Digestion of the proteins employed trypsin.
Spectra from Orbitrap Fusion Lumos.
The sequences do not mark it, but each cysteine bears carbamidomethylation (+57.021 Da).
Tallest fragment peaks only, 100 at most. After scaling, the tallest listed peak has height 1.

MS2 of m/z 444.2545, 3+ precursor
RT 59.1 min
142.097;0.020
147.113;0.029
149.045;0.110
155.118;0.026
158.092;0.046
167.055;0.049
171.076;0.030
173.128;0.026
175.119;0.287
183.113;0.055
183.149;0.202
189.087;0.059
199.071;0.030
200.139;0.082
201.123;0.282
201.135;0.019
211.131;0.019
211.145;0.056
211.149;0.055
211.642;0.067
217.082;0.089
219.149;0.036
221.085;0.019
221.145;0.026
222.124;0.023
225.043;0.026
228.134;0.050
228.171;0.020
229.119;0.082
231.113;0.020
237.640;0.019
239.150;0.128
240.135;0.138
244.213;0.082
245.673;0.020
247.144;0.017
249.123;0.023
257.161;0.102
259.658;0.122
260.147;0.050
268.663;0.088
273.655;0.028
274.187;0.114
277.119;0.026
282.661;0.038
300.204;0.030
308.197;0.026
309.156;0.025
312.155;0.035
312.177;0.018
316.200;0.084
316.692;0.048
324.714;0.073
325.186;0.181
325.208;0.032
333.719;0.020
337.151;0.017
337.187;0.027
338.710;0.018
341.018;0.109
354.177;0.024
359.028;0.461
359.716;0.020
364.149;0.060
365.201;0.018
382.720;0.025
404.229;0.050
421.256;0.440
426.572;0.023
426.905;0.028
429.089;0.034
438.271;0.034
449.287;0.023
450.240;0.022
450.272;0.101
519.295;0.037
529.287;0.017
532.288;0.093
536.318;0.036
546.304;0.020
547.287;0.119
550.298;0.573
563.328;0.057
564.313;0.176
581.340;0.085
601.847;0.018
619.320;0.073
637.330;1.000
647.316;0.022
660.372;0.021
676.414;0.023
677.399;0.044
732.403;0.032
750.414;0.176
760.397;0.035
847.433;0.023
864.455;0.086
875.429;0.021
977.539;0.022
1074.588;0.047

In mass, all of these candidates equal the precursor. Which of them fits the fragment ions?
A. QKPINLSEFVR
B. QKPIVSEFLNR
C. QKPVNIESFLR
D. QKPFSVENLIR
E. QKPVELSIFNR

A fits best. Counting the matched b and y ions gives 14 for A, 6 for B, 6 for C, 5 for D and 5 for E.

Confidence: firm, 99%
Assigned peaks:
158.09	y(1)-NH3
173.13	int. LS-CO
175.12	y(1)
183.11	int. LS-H2O
183.15	int. PI-CO
189.09	int. SE-CO
199.07	int. SE-H2O
200.14	int. IN-CO
201.12	int. LS
211.13	y(3)++
211.15	int. PI
217.08	int. SE
219.15	int. FV-CO
228.13	int. IN
239.15	b(2)-H2O
240.14	b(2)-NH3
247.14	int. FV
249.12	int. EF-CO
257.16	b(2)
274.19	y(2)
277.12	int. EF
282.66	b(5)-NH3++
325.19	int. PIN
337.19	b(3)-NH3
338.71	b(6)-H2O++
364.15	int. SEF
382.72	b(7)-NH3++
404.23	y(3)-NH3
421.26	y(3)
438.27	int. PINL
449.29	b(4)-H2O
450.27	b(4)-NH3
529.29	b(9)++
532.29	y(4)-H2O
550.30	y(4)
563.33	b(5)-H2O
564.31	b(5)-NH3
581.34	b(5)
601.85	y(10)++
619.32	y(5)-H2O
637.33	y(5)
676.41	b(6)-H2O
677.40	b(6)-NH3
732.40	y(6)-H2O
750.41	y(6)
847.43	y(7)-NH3
864.46	y(7)
977.54	y(8)
1074.59	y(9)